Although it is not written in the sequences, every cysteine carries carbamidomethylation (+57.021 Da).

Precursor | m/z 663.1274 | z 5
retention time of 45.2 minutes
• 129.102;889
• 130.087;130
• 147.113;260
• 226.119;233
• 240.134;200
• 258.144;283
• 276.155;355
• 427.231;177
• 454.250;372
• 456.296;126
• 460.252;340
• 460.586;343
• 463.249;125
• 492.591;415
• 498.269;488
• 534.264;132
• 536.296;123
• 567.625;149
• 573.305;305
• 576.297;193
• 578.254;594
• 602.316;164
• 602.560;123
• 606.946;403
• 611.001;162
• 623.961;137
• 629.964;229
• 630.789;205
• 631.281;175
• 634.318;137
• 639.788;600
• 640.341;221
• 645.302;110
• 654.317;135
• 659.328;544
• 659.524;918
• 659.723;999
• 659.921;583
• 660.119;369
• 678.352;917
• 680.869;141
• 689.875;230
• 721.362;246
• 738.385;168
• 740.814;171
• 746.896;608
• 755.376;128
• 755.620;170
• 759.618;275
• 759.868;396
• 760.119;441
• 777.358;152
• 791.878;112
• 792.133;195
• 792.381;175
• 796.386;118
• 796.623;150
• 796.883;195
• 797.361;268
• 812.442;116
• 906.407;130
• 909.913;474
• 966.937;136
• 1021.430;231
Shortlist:
- RRPEEKEPEKVNPQISDEKDEDEKEEK with an M+1 precursor - 0.90
Elemental formula: C137H224N40O55
Calculated monoisotopic mass: 3309.5961 Da
Backbone bonds with an ion: 14 of 26
Taxon: Homo sapiens
Observed mass: 3310.601 Da (M+1 peak)
Annotation:
  659.723 prec-NH3(5+) iso1
  659.524 prec-NH3(5+)
  678.352 b17(3+)
  129.102 y1-H2O
  746.896 b12(2+)
  639.788 y10(2+)
  659.921 prec-NH3(5+) iso2
  659.328 prec-H2O(5+)
  498.269 b12(3+)
  909.913 y15(2+)
  606.946 y15(3+)
  660.119 prec-NH3(5+) iso3
  276.155 y2
  460.586 b11(3+) iso1
  460.252 b11(3+)
  573.305 b14(3+)
  258.144 y2-H2O
  797.361 y13(2+)
  147.113 y1
  721.362 b18(3+)
  226.119 internal PQ
  1021.430 y8
  689.875 b11(2+)
  640.341 b10(2+)
  630.789 y10-H2O(2+)
  576.297 b9(2+)
  427.231 b10(3+)
  631.281 y10-NH3(2+)
  740.814 y12(2+)
  738.385 b12-NH3(2+)
  611.001 b15(3+)
  777.358 y6
  680.869 b11-H2O(2+)
  966.937 y16(2+)
  130.087 y1-NH3
  906.407 y7
  463.249 b7(2+)
  645.302 y5-NH3

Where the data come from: The sample was obtained from Homo sapiens. Sample conditions: strain: primary erythroid progenitor (CFU-E) cells; material: whole cell lysate; clinical group: healthy donor; treatment: unstimulated, growth factor deprived; method: label-free LC-MS/MS, Q Exactive. Peptides were produced with trypsin as the protease. Method used for fragmentation: HCD.